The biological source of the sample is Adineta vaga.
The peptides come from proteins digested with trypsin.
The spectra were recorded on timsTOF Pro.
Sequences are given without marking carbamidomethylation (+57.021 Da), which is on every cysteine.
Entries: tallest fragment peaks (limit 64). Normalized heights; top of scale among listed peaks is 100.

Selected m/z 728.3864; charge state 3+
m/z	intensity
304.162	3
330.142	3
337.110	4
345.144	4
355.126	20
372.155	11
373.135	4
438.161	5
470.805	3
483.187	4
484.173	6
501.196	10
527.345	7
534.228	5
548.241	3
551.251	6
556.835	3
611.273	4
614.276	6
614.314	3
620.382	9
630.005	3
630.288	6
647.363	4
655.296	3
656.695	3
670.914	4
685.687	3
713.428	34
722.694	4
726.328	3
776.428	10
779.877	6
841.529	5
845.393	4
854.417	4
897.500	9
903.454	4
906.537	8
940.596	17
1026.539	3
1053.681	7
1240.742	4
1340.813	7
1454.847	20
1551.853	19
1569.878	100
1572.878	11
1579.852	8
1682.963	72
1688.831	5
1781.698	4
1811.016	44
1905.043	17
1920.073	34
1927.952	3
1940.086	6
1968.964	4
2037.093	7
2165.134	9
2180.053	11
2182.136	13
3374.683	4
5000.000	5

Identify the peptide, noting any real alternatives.
EDQQIDNTWIVKPINLTR 99%

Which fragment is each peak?
345.144 a_3 | 355.126 b_3-H2O | 372.155 DQQ internal | 373.135 b_3 | 470.805 y_8(2+) | 483.187 b_4-H2O | 484.173 b_4-NH3 | 501.196 b_4 | 527.345 y_9(2+) | 614.276 b_5 | 620.382 y_10(2+) | 670.914 y_11(2+) | 713.428 y_6 | 776.428 y_13-H2O(2+) | 841.529 y_7 | 897.500 y_15-NH3(2+) | 940.596 y_8 | 1053.681 y_9 | 1340.813 y_11 | 1454.847 y_12 | 1551.853 y_13-H2O | 1569.878 y_13 | 1682.963 y_14 | 1811.016 y_15 | 2037.093 y_17-NH3

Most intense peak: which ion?
m/z 1569.878: y_13, the last 13 residues (DNTWIVKPINLTR), charge 1+.